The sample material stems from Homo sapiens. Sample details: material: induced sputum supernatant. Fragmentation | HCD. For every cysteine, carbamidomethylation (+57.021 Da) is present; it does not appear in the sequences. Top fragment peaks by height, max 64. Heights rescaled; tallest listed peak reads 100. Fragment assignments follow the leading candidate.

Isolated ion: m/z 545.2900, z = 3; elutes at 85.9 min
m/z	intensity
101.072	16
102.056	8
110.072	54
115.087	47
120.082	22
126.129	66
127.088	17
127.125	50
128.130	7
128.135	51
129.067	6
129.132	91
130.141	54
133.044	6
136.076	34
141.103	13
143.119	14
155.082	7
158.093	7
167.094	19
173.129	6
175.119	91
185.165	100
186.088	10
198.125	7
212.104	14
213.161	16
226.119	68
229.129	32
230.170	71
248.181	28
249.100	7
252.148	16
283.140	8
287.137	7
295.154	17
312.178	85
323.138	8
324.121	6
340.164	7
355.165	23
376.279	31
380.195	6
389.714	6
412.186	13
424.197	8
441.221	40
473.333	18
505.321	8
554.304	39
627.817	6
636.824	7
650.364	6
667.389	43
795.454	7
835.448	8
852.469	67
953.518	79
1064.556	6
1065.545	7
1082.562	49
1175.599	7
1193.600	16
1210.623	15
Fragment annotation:
y1 +R 175.119
y2 +H 312.178
y3 +E 441.221
y4 +L 554.304
y5 +L 667.389
y6 +Q 795.454
y7 +G 852.469
y8 +T 953.518
y9 +E 1082.562
y10 +Q 1210.623
b2 +VL 213.161
y1-NH3 158.093
y2-NH3 295.154
y3-NH3 424.197
y5-NH3 650.364
y6-NH3 2+ 389.714
y7-NH3 835.448
y9-H2O 1064.556
y10-NH3 1193.600
a2 185.165
internal GP-CO 127.088
internal GP 155.082
internal GQ 186.088
internal PQ-CO 198.125
internal GGP 212.104
internal PQ 226.119
internal GPQ 283.140
internal TGQ 287.137
internal GGPQ 340.164
internal LEH 380.195
internal GPQE 412.186
immonium Q 101.072
immonium E 102.056
immonium H 110.072
Leading candidate: VLGGPQETGQLLEHR
P(correct): 90%
Precursor error: -6.2 ppm
From protein: Aldehyde dehydrogenase family 3 member B1 (ALDH3B1, P43353)
Residues: 166-180
Organism: Homo sapiens
Measured neutral mass: 1632.848 Da
Order not fixed by the main ion series: V1-L2, G3-P5